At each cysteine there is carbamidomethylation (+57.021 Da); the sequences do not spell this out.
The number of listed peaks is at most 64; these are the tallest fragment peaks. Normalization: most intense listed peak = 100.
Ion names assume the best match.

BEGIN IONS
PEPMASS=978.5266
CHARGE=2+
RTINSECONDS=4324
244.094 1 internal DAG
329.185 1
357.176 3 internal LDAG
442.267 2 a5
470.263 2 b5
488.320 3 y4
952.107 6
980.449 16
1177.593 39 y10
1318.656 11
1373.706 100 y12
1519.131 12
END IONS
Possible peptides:
* LLDAGLPVGPEQYDTLVR [60%]

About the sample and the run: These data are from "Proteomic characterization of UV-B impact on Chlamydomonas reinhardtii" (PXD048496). Organism(s): Chlamydomonas reinhardtii. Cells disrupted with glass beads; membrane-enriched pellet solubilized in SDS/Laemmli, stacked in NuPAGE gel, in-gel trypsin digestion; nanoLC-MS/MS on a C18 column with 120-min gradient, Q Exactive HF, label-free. Sample conditions: material: cells, membrane-enriched pellet; treatment: UV-B; time: 16 h; medium: High Salt Medium. Peptides were generated by digestion with trypsin. Source instrument: Q Exactive HF.